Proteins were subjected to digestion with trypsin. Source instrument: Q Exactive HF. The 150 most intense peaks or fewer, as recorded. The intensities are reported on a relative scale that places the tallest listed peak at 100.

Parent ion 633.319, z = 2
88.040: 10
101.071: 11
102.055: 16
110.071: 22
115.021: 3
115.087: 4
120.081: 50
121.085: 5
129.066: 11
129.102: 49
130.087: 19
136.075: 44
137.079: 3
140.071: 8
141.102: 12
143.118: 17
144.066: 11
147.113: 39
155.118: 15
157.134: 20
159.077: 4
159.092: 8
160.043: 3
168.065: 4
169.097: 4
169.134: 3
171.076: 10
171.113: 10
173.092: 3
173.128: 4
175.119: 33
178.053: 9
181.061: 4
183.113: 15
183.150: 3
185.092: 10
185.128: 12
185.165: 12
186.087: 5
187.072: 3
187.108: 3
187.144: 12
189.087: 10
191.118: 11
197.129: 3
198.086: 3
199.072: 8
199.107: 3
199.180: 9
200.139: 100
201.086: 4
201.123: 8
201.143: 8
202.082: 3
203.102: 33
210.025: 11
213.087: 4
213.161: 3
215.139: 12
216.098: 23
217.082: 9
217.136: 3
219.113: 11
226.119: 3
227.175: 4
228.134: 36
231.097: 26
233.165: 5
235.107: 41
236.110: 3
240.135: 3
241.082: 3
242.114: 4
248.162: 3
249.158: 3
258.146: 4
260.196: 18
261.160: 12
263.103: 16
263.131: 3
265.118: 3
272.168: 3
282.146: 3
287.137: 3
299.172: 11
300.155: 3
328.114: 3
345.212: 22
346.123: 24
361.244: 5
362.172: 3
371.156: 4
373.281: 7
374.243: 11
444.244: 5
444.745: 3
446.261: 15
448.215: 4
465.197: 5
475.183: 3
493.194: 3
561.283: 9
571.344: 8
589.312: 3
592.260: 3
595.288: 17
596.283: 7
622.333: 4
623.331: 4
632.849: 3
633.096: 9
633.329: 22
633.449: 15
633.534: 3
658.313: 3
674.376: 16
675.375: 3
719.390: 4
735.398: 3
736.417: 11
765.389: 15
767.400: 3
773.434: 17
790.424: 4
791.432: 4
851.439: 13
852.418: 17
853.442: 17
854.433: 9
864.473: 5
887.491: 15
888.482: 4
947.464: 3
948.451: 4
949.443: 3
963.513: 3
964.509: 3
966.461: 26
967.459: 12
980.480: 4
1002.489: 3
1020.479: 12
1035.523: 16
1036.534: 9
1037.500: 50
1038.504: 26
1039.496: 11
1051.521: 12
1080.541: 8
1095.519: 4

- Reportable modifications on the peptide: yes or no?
  No, there is none to report.

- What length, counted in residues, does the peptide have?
  A total of 11 residues.

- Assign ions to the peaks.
  - Imm-D, 88.040
- Imm-E, 102.055
- Imm-F, 120.081
- Imm-F isotope, 121.085
- y_1-H2O, 129.102
- y_1-NH3, 130.087
- y_1, 147.113
- a_2, 203.102
- b_2-H2O, 213.087
- b_2, 231.097
- y_2, 248.162
- internal TPT-H2O, 282.146
- internal TPT, 300.155
- b_3-H2O, 328.114
- y_3, 345.212
- b_3, 346.123
- internal DFV, 362.172
- y_4, 446.261
- a_4, 465.197
- b_4-H2O, 475.183
- b_4, 493.194
- y_5, 561.283
- b_5, 592.260
- y_6, 674.376
- y_6 isotope, 675.375
- y_7, 773.434
- y_9, 1035.523
- y_9 isotope, 1036.534

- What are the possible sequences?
  TEDFVIDTPTK (confident, 99%)

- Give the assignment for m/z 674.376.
  For m/z 674.376, the assignment is y_6: the last 6 residues (IDTPTK), charge 1+.